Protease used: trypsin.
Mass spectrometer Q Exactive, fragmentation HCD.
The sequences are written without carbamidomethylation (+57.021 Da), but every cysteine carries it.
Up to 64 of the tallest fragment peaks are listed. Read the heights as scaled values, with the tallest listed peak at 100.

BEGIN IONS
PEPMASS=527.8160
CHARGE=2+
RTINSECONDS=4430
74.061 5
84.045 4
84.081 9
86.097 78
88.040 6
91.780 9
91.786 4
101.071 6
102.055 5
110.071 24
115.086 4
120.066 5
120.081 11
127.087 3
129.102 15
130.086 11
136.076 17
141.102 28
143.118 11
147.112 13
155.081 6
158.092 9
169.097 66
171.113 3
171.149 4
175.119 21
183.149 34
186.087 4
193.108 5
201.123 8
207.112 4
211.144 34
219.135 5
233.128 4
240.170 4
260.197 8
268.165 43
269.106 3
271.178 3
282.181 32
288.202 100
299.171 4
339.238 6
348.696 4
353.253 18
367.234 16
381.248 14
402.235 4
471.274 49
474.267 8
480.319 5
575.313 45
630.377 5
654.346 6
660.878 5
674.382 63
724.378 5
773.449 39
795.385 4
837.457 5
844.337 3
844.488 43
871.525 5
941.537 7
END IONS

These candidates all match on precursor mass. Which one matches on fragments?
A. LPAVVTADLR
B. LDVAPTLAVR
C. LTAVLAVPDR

A, i.e. LPAVVTADLR.

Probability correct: 0.99
Ion assignments: {"Imm-T": 74.061, "Imm-L/I": 86.097, "Imm-D": 88.040, "int. PA-CO": 141.102, "int. AV-CO": 143.118, "y(1)-NH3": 158.092, "int. PA": 169.097, "int. AV": 171.113, "y(1)": 175.119, "a(2)": 183.149, "int. VT": 201.123, "b(2)": 211.144, "int. PAV": 268.165, "y(2)-NH3": 271.178, "b(3)": 282.181, "y(2)": 288.202, "a(4)": 353.253, "int. PAVV": 367.234, "b(4)": 381.248, "y(9)++": 471.274, "y(4)": 474.267, "b(5)": 480.319, "y(5)": 575.313, "y(6)": 674.382, "y(7)": 773.449, "y(8)": 844.488, "y(9)": 941.537}